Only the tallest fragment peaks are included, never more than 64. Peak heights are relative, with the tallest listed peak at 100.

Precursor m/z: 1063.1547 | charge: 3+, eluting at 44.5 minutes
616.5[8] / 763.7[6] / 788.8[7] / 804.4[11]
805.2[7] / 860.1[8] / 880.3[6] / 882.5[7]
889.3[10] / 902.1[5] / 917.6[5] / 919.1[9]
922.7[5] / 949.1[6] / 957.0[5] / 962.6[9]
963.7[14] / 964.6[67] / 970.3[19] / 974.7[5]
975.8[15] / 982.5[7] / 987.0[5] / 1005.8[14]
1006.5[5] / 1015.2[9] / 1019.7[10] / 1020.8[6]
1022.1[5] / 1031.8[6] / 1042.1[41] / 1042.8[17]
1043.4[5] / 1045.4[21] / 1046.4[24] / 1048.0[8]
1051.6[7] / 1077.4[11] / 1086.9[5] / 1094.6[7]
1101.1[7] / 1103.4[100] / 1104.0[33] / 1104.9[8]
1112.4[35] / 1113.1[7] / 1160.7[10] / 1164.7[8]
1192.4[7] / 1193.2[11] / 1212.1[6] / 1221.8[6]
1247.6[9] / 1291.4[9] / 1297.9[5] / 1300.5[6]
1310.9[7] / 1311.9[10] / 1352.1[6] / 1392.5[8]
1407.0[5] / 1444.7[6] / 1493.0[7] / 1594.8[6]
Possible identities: {"NFPPSQDASGDLYTTSSQLTLPATQC[Trioxidation]PDGK": "long shot, 25%", "none of these": "likely, 75%"}
Measured neutral mass: 3186.442 Da
Peaks accounted for:
ion	m/z
y9	964.6
y10	1077.4
y12	1291.4
b13	1392.5
b15	1594.8
b18²⁺	949.1
b19²⁺	1005.8
b21²⁺	1112.4
y17-H2O²⁺	889.3
b21-H2O²⁺	1103.4

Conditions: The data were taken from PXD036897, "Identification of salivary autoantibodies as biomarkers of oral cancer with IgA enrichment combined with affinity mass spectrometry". Source species: Homo sapiens. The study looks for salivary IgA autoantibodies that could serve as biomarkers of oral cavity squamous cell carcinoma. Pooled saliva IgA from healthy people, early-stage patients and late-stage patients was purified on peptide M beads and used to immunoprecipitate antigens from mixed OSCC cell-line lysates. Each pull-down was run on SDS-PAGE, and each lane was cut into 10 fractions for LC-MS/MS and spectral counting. Recorded for this sample: run type: fraction series; strain: OECM-1 and SCC4 cell lysate (mixed); material: antigens immunoprecipitated with salivary IgA; treatment: pull-down with pooled salivary IgA (peptide M beads); extract: SDS-PAGE in-gel tryptic digest; fraction: gel slice 05. Proteins were subjected to digestion with trypsin. Acquisition details: instrument LTQ Orbitrap XL, fragmentation CID. The fragment scans are low resolution (about ±0.5 m/z).